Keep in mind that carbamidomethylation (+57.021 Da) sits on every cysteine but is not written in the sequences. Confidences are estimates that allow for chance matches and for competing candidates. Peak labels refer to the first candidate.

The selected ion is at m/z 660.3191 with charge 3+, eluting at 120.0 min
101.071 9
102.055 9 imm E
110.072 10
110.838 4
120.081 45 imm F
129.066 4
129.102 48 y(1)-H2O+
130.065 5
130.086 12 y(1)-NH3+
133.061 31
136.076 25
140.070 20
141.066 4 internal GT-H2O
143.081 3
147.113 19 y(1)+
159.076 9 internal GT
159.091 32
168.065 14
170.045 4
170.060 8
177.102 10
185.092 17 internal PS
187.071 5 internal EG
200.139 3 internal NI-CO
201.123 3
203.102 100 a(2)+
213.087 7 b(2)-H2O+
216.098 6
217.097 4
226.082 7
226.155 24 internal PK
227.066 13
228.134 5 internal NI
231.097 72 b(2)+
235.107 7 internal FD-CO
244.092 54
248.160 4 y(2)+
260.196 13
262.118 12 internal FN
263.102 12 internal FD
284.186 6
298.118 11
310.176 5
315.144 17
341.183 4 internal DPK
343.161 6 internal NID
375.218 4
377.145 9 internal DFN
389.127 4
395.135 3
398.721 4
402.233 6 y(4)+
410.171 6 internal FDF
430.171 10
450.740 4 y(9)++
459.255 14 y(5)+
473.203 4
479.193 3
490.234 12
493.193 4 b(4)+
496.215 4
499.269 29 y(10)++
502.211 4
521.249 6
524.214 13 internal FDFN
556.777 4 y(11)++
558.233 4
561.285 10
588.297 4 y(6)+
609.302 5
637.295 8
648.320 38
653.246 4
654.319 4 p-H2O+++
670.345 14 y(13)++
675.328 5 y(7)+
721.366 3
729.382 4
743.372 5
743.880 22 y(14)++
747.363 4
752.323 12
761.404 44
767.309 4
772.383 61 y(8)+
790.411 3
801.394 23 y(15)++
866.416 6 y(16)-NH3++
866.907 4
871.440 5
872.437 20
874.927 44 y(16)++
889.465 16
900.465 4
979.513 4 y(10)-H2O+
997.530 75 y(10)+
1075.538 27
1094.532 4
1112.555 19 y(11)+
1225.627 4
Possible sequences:
1. TEFDFNIDPKPSEGPGTK, secure
Chemical formula: C88H131N21O31; Calculated mass: 1977.9320 Da; Error: +1.8 ppm; Share of listed intensity explained: 57%; Backbone bonds with an ion: 14 of 17; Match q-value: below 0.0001; Order not shown by the fragments: T1-E2, N6-I7, P15-G16

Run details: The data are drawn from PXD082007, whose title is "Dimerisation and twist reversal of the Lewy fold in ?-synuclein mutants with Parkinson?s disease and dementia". Material from Homo sapiens was analysed. Experimental condition: material: brain; extract: sarkosyl-insoluble fraction; clinical group: Parkinson's disease; method: label-free LC-MS/MS, Q Exactive Plus. Protein digestion was performed with trypsin. Fragmentation was done with HCD.